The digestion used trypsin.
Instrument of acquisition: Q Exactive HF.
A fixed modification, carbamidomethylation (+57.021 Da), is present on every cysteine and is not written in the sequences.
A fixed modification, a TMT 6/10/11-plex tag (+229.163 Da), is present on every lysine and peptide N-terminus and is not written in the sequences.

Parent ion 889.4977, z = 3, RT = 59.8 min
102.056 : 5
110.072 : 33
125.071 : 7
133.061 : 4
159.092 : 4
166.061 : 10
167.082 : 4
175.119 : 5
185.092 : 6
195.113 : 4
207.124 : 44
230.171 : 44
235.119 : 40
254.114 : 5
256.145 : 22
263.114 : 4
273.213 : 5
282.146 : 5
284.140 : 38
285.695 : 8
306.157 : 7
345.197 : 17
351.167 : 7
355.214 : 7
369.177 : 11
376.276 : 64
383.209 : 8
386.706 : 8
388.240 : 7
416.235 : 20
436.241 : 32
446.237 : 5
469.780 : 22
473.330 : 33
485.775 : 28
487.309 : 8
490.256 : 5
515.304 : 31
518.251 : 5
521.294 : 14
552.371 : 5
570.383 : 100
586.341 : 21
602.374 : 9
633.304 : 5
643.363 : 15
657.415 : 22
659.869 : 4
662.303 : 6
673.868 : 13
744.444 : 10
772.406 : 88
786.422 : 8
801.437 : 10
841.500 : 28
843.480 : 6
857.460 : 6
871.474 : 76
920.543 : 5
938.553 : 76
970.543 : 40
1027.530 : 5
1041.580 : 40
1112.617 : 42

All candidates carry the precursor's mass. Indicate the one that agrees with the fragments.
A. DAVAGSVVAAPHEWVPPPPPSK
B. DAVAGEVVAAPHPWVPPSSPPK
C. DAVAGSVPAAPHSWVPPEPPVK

B, peptide DAVAGEVVAAPHPWVPPSSPPK.

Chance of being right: 0.99
Peak assignments:
570.383: y3
772.406: b6
871.474: b7
938.553: y7
376.276: y1
207.124: int PH-CO
230.171: whole tag
1112.617: b10
970.543: b8
1041.580: b9
235.119: int PH
284.140: int PW
473.330: y2
110.072: imm. H
515.304: b3
841.500: y6
657.415: y4
256.145: int PW-CO
469.780: y7²⁺
586.341: b4
416.235: b2
345.197: b1
643.363: b5
673.868: b12²⁺
369.177: int PPSS
744.444: y5
383.209: int PWV
487.309: a3
285.695: y3²⁺
388.240: a2
306.157: int APH
843.480: a7
185.092: int PS
552.371: y3-H2O
102.056: imm. E
282.146: int PPS
920.543: y7-H2O
518.251: int PHPW
159.092: imm. W
167.082: int PS-H2O
195.113: int PP